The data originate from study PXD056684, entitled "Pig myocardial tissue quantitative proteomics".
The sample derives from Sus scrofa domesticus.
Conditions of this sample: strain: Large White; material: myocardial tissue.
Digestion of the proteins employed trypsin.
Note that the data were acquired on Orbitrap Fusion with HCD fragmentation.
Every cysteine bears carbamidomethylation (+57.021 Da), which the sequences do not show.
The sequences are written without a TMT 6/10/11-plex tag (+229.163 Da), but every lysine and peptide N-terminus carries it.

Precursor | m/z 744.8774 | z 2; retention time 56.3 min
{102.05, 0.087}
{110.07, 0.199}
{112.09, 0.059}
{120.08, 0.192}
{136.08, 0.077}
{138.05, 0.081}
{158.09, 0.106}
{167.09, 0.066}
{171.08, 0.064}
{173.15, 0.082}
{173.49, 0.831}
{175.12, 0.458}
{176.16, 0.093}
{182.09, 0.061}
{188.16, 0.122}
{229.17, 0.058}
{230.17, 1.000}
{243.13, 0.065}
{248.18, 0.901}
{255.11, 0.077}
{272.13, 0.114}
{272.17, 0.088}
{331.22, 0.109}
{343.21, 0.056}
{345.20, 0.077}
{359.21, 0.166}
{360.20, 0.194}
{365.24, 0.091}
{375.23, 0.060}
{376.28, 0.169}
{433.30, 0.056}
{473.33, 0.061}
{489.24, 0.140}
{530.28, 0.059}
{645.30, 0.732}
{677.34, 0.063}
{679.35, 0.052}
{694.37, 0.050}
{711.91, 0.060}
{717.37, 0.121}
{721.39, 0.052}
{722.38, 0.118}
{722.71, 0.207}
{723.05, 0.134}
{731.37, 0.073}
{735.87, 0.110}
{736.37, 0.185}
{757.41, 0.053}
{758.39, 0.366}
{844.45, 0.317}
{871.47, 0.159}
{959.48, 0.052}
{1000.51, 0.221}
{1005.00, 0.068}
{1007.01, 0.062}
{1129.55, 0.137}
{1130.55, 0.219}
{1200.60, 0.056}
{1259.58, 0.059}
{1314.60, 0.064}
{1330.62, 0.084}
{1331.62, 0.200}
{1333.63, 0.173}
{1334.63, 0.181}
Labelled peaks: 230.17: whole tag, 645.30: b4, 175.12: y1, 758.39: b5, 844.45: y7, 1000.51: b7, 1130.55: y10, 360.20: y3, 736.37: precursor-NH3^2, 359.21: b1, 871.47: b6, 489.24: y4, 1129.55: b8, 272.13: y2-NH3, 735.87: precursor-H2O^2, 331.22: a1, 158.09: y1-NH3, 102.05: immonium E, 731.37: y6, 530.28: b3, 112.09: immonium R-NH3, 959.48: y8
Top candidate: EGNDILEEANR
Est. probability: 99%
Modified residues: only the fixed ones | Elemental formula: C58[13C]4H102N17[15N]O24 | Calculated mass: 1487.7419 Da | Error: -1.1 ppm | Explained intensity: 48% | Backbone bonds with an ion: 8 of 10